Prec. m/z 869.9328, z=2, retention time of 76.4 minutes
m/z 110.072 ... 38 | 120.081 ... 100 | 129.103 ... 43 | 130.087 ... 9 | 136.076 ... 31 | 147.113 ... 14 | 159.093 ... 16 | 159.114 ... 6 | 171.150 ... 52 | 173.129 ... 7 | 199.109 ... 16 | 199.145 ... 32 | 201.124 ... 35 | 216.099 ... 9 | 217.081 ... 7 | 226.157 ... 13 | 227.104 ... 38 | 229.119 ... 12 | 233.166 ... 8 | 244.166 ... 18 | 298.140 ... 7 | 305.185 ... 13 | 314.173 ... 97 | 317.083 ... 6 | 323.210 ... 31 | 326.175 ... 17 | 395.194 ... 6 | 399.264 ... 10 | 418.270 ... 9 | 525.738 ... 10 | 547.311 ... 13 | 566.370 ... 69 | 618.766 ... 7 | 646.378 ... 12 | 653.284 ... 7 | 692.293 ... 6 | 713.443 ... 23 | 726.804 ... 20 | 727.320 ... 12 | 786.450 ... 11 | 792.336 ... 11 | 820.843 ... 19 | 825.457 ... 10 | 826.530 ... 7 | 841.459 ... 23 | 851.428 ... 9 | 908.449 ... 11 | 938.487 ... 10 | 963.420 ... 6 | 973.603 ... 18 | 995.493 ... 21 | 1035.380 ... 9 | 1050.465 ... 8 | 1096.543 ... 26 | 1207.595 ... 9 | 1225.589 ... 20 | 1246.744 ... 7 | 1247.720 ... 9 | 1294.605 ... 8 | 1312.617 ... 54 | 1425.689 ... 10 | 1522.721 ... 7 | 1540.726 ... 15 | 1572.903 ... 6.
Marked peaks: 147.113 = y1, 305.185 = y3, 418.270 = y4, 547.311 = y5, 646.378 = y6, 908.449 = y8, 995.493 = y9, 1096.543 = y10, 1225.589 = y11, 1312.617 = y12, 1425.689 = y13, 1540.726 = y14, 199.145 = b2, 314.173 = b3, 129.103 = y1-H2O, 130.087 = y1-NH3, 201.124 = y2-NH3, 1294.605 = y12-H2O, 1522.721 = y14-H2O, 171.150 = a2
Ranked matches:
1. VVDISETSC[Methylthio]IVELSAK (confidence 99%)
Mods: methylthio (MMTS) blocking on C9
Mass error: -1.0 ppm
Explained intensity: 41%
Cleavages seen: 12 of 15
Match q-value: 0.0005
Protein match: Acetolactate synthase small subunit, mitochondrial (ILV6, P25605)
Position in protein: 236-251
Neutral mass: 1737.851 Da
Residues whose order the peaks leave open: C9-I10, S14-A15

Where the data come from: Sample: Saccharomyces cerevisiae. The peptides result from digestion with trypsin.